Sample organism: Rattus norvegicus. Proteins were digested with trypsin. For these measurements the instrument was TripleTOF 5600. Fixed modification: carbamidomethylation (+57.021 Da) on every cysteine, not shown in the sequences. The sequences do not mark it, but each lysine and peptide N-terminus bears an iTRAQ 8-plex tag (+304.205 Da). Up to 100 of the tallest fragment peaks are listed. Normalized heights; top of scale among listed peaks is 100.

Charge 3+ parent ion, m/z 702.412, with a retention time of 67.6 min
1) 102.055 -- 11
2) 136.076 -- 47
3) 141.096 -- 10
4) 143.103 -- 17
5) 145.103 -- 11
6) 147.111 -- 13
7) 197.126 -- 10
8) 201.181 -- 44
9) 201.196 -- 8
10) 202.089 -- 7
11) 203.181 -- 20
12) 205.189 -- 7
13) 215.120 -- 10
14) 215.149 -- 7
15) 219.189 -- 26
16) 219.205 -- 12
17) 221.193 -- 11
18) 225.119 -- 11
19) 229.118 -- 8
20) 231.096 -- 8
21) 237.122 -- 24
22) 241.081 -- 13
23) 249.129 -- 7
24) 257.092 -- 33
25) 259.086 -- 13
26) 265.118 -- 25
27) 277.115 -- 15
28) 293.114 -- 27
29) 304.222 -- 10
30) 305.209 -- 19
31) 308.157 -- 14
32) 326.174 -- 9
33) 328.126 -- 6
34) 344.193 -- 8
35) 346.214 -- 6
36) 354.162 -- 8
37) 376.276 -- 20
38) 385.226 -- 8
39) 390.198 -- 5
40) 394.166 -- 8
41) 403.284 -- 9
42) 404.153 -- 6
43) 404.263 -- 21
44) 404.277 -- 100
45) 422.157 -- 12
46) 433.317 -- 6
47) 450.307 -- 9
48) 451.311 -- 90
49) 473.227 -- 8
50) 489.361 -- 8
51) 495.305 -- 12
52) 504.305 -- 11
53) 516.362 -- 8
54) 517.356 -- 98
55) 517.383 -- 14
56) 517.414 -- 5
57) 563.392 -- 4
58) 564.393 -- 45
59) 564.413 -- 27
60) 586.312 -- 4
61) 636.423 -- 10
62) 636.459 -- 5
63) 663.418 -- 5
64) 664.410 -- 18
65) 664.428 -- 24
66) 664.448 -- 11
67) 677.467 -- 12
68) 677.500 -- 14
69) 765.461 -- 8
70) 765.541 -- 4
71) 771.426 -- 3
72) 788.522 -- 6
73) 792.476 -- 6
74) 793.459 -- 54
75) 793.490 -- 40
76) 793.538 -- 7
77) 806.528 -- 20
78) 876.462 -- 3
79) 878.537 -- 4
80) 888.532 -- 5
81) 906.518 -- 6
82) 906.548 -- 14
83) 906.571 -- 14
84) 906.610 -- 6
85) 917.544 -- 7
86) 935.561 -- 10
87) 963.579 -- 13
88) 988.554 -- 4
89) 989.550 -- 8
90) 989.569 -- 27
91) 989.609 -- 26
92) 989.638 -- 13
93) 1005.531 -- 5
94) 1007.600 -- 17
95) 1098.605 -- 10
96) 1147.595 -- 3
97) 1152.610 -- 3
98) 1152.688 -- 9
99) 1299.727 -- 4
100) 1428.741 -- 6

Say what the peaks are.
immonium E 102.055
immonium Y 136.076
whole tag 305.209
a1+ 376.276
internal IFE 390.198
b1+ 404.277
y1+ 451.311
a2+ 489.361
b2+ 517.356
y2+ 564.393
a3+ 636.423
b3+ 664.428
y3+ 677.467
y4-H2O+ 788.522
b4+ 793.490
y4+ 806.528
b5-H2O+ 888.532
b5+ 906.571
y5-H2O+ 917.544
y5+ 935.561
b6-H2O+ 989.609
b6+ 1007.600
y6+ 1098.605
b8+ 1299.727
b9+ 1428.741

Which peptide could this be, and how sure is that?
1. VIFELTYEELLK [0.99]

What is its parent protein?
Inter-alpha-trypsin inhibitor heavy chain H3 (Itih3, Q63416), residues 150 to 161.

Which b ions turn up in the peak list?
b1, b2, b3, b4, b5, b6, b8 and b9.

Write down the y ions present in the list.
y1, y2, y3, y4, y5 and y6.